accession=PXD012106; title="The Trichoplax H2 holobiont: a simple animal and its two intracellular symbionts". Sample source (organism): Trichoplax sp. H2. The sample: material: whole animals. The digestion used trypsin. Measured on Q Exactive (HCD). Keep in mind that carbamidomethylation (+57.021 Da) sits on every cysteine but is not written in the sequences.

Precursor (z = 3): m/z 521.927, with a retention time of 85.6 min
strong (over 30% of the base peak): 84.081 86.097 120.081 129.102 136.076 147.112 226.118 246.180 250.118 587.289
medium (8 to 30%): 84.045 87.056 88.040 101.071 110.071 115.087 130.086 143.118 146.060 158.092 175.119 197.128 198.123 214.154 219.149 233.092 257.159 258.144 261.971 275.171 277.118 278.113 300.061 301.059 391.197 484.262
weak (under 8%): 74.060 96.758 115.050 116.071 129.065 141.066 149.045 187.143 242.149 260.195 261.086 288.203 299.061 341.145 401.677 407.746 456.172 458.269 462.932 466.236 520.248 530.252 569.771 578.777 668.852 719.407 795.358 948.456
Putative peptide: NYLPQDDSLKDQK
Match probability: 0.90
Chemical formula: C67H106N18O25; Monoisotopic mass: 1562.7577 Da; Intensity explained: 63%; Bonds covered: 5 of 12; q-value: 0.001; Neutral mass: 1562.759 Da; Residues the ladder does not order: N1-Y2, P4-Q5, D6-D11
Assigned peaks:
ion	m/z
y1+	147.112
y1++	74.060
y2+	275.171
y8+	948.456
y10++	587.289
b2+	278.113
b3+	391.197
y1-H2O+	129.102
y1-NH3+	130.086
y2-H2O+	257.159
y2-NH3+	258.144
y9-NH3++	530.252
b2-NH3+	261.086
a1+	87.056
a2+	250.118
int PQ-CO	198.123
int PQ	226.118
int PQD	341.145
int PQDD	456.172
Q-NH3 immonium	84.045
K-NH3 immonium	84.081
L/I immonium	86.097
D immonium	88.040
Q immonium	101.071
Y immonium	136.076